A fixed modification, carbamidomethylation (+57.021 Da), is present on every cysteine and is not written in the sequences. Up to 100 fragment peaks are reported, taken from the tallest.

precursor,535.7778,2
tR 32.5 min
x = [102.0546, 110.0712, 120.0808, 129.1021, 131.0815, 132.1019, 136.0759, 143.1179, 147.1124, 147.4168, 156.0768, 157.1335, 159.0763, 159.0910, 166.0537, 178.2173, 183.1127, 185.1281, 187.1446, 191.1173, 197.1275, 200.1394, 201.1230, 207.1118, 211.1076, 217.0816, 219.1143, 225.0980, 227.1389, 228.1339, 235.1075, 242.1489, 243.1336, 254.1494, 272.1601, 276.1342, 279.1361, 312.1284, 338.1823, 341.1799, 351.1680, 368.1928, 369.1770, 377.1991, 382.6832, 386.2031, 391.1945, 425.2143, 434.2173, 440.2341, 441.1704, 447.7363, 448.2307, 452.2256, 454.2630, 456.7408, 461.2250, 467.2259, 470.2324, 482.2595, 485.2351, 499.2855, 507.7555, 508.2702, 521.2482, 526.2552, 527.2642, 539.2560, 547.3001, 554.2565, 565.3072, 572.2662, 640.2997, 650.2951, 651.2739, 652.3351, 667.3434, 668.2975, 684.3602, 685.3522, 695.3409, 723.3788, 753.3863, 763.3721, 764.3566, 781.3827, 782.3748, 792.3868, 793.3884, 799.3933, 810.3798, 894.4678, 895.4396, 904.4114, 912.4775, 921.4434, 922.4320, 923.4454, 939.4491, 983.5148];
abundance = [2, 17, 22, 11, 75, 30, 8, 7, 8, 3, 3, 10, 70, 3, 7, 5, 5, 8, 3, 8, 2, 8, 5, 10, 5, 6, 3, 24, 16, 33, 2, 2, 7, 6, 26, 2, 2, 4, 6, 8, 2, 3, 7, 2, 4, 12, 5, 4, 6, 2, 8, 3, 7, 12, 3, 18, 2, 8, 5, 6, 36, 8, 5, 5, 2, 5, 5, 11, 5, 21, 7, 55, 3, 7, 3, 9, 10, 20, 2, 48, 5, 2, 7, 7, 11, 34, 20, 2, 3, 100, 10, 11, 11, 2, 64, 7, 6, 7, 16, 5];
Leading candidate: SALNLSHSEL, 99%
PTMs: none | Elemental formula: C45H75N13O17 | Monoisotopic mass: 1069.5404 Da | Precursor error: +0.6 ppm | Explained intensity: 74% | Neutral mass: 1069.541 Da | Residues the ladder does not order: S8-E9
Interpreted peaks: 799.3933 is y7, 131.0815 is a2, 159.0763 is b2, 912.4775 is y8, 572.2662 is y5, 685.3522 is y6, 485.2351 is y4, 781.3827 is y7-18, 228.1339 is internal-LN, 132.1019 is y1, 272.1601 is b3, 225.0980 is internal-SH, 554.2565 is y5-18, 782.3748 is y7-17, 456.7408 is y8^2, 110.0712 is imm H, 939.4491 is b9, 452.2256 is internal-NLSH, 386.2031 is b4, 894.4678 is y8-18, 667.3434 is y6-18, 157.1335 is internal-AL-28, 441.1704 is internal-SHSE, 467.2259 is y4-18, 499.2855 is b5, 185.1281 is internal-AL, 200.1394 is internal-LN-28, 369.1770 is b4-17, 243.1336 is y2-18, 448.2307 is y8-17^2, 921.4434 is b9-18, 338.1823 is internal-LSH, 482.2595 is b5-17, 217.0816 is internal-SE, 922.4320 is b9-17, 254.1494 is b3-18, 527.2642 is p-17^2, 470.2324 is b9^2, 183.1127 is internal-LS-18, 983.5148 is y9, 391.1945 is y7-18^2, 201.1230 is internal-LS, 312.1284 is internal-SHS, 425.2143 is internal-LSHS, 447.7363 is y8-18^2, 368.1928 is b4-18, 793.3884 is b8-17, 461.2250 is b9-18^2, 723.3788 is b7, 102.0546 is imm E

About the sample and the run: Experimental condition: run type: standard; material: synthetic tryptic peptide pool. These are HCD spectra acquired on Orbitrap Fusion ETD. Source: synthetic peptides.